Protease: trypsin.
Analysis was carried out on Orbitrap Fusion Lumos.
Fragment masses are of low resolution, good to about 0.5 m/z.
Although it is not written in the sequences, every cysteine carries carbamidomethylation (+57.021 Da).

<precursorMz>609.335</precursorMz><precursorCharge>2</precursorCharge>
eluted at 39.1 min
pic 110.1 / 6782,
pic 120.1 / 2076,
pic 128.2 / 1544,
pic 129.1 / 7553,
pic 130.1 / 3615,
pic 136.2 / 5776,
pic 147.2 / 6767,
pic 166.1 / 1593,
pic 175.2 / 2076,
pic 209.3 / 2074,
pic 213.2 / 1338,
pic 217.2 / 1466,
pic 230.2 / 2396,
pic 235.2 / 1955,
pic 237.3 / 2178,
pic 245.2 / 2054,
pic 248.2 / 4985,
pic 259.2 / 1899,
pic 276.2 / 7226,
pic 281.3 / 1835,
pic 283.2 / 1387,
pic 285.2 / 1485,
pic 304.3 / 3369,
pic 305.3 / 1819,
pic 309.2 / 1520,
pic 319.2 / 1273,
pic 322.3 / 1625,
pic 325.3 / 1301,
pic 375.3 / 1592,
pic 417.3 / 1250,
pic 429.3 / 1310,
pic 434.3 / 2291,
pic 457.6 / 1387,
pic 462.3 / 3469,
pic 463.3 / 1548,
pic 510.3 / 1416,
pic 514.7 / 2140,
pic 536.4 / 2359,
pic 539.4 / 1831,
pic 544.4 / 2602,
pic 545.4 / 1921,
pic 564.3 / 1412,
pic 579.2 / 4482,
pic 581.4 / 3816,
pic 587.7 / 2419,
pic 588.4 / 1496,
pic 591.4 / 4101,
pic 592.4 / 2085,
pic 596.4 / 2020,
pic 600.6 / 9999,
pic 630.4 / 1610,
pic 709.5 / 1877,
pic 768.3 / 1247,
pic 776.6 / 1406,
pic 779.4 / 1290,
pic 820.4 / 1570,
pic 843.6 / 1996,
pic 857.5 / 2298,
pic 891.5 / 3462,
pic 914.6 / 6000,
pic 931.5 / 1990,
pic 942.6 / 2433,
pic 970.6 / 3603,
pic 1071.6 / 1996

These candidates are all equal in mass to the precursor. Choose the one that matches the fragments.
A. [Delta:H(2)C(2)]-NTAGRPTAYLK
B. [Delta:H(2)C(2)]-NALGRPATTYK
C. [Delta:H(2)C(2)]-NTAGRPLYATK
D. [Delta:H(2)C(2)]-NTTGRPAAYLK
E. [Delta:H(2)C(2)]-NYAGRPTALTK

E.

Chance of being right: 0.85
Assigned peaks: 147.2 y1 +K, 248.2 y2 +T, 630.4 y6, 843.6 y8 +GR, 914.6 y9 +A, 539.4 y10++ +Y, 304.3 b2 +[Delta:H(2)C(2)]-NY, 375.3 b3 +A, 588.4 b5 +GR, 857.5 b8 +PTA, 970.6 b9 +L, 1071.6 b10 +T, 129.1 y1-H2O, 276.2 a2, 600.6 parent-H2O++, 136.2 imm(Y)